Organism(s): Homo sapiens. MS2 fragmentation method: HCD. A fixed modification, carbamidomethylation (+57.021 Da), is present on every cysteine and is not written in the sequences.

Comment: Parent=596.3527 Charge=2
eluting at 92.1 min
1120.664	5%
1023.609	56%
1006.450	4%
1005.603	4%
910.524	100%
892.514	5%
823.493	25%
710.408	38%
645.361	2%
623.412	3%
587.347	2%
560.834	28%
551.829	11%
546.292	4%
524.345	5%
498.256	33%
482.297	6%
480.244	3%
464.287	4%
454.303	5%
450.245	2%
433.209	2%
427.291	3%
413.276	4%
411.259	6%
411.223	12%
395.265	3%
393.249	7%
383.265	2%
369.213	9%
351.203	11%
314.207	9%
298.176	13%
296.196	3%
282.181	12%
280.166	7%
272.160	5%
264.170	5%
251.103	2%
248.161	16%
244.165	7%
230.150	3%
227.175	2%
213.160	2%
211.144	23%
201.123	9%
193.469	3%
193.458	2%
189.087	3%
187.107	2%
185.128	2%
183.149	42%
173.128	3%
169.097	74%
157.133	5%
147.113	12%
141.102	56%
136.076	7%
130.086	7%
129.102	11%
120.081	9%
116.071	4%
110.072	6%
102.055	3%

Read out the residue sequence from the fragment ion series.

The neutral mass is 1190.691 Da for the 2+ precursor at m/z 596.3527.

y ions, from the C-terminus, starting at water plus a proton (19.018):
y1 147.113: +128.095 = K
y2 248.161: +101.048 = T
y3 411.223: +163.062 = Y
y4 498.256: +87.033 = S
y6 710.408: +212.152 = a mass that would fit L/I + V
y7 823.493: +113.085 = L/I
y8 910.524: +87.031 = S
y9 1023.609: +113.085 = L/I
y10 1120.664: +97.055 = P
Spacing between the final y ion and MH+: 71.03 = A

Take a proton (1.007) as the start and read the b series from the N-terminus:
b2 169.097: +168.090 = a mass that would fit A + P
b3 282.181: +113.084 = L/I
b4 369.213: +87.032 = S
b5 482.297: +113.084 = L/I

The steps fix APLSL{212.152}SYTK, where a mass stands for residues that they leave open. Read L as L or I.

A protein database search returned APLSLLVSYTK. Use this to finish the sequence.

212.152 Da is LV, whose residues add up to 212.152.
Total: 1190.691 Da calculated, 1190.691 Da from the precursor.

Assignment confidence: 0.99
Matched peaks: 129.102 -> y1-H2O, 130.086 -> y1-NH3, 136.076 -> Y immonium, 141.102 -> a2, 147.113 -> y1, 169.097 -> b2, 173.128 -> int LS-CO, 183.149 -> int PL-CO, 187.107 -> int VS, 201.123 -> int LS, 211.144 -> int PL, 213.160 -> int LV, 227.175 -> int LL, 230.150 -> y2-H2O, 248.161 -> y2, 251.103 -> int SY, 264.170 -> b3-H2O, 280.166 -> int PLS-H2O, 282.181 -> b3, 296.196 -> int LSL-H2O, 298.176 -> int PLS, 314.207 -> int LSL, 351.203 -> b4-H2O, 369.213 -> b4, 411.223 -> y3, 411.259 -> int PLSL, 413.276 -> int SLLV, 427.291 -> int LSLL, 454.303 -> a5, 464.287 -> b5-H2O, 480.244 -> y4-H2O, 482.297 -> b5, 498.256 -> y4, 524.345 -> int PLSLL, 551.829 -> y10-H2O++, 560.834 -> y10++, 587.347 -> precursor-H2O++, 623.412 -> int PLSLLV, 710.408 -> y6, 823.493 -> y7, 892.514 -> y8-H2O, 910.524 -> y8, 1005.603 -> y9-H2O, 1023.609 -> y9, 1120.664 -> y10